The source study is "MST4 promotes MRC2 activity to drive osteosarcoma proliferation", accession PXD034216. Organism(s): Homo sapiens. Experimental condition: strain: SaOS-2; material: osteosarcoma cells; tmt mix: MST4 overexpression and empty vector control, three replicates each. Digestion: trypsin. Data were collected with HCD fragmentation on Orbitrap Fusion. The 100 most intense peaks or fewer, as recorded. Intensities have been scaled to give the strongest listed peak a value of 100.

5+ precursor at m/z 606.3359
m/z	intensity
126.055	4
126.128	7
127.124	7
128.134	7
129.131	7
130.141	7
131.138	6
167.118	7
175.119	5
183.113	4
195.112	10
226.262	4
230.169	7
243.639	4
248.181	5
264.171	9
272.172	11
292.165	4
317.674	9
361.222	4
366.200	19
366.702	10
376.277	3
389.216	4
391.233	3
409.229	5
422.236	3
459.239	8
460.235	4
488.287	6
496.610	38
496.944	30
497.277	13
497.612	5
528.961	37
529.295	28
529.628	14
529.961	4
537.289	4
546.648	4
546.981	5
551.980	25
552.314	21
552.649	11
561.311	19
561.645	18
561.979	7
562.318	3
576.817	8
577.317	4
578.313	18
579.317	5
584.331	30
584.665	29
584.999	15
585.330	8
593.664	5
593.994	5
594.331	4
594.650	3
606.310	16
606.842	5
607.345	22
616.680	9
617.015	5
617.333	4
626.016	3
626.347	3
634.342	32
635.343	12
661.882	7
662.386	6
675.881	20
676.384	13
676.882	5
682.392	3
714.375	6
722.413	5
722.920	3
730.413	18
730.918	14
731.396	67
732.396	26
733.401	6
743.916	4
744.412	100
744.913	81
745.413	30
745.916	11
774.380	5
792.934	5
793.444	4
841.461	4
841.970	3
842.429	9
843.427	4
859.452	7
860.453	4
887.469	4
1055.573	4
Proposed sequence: (tmt)-TEEQGIPRPLHPPPPPPVQPPQHPR [0.99]
PTMs: a TMT 6/10/11-plex tag on the N-terminus
Calculated mass: 3026.6405 Da
Precursor error: +0.8 ppm
Intensity explained: 71%
Backbone bonds with an ion: 16 of 24
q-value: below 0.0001
Protein: Apoptotic chromatin condensation inducer in the nucleus (ACIN1, Q9UKV3)
Protein positions: 1108-1132
Neutral mass: 3026.643 Da
Peak assignments: 744.41 (b11++); 744.91 (b11++ isotope); 731.40 (y6+); 496.61 (b11+++); 528.96 (b12+++); 634.34 (y5+); 745.41 (b11++ 2nd isotope); 496.94 (b11+++ isotope); 529.30 (b12+++ isotope); 732.40 (y6+ isotope); 675.88 (b10++); 561.31 (b13+++); 366.20 (y6++); 561.65 (b13+++ isotope); 529.63 (b12+++ 2nd isotope); 676.38 (b10++ isotope); 497.28 (b11+++ 2nd isotope); 635.34 (y5+ isotope); 745.92 (b11++ 3rd isotope); 272.17 (y2+); 366.70 (y6++ isotope); 195.11 (internal PP); 317.67 (y5++); 842.43 (y7-NH3+); 576.82 (y10++); 126.13 (reporter ion); 859.45 (y7+); 130.14 (reporter ion); 561.98 (b13+++ 2nd isotope); 127.12 (reporter ion); 167.12 (internal PP-CO); 129.13 (reporter ion); 230.17 (intact tag); 128.13 (reporter ion); 714.38 (y6-NH3+); 488.29 (internal PPPPV); 131.14 (reporter ion); 733.40 (y6+ 2nd isotope); 409.23 (y3+); 593.99 (b14+++ isotope); 792.93 (b12++); 676.88 (b10++ 2nd isotope); 593.66 (b14+++); 175.12 (y1+); 497.61 (b11+++ 3rd isotope); 774.38 (b5+); 594.33 (b14+++ 2nd isotope); 529.96 (b12+++ 3rd isotope); 887.47 (b6+); 860.45 (y7+ isotope); 1055.57 (y9+); 537.29 (y4+); 577.32 (y10++ isotope); 843.43 (y7-NH3+ isotope); 841.46 (b13++); 292.17 (internal PPP); 389.22 (internal PPPP); 626.35 (b15+++ isotope); 562.32 (b13+++ 3rd isotope); 391.23 (internal PPPV); 841.97 (b13++ isotope); 422.24 (internal PPVQ); 626.02 (b15+++)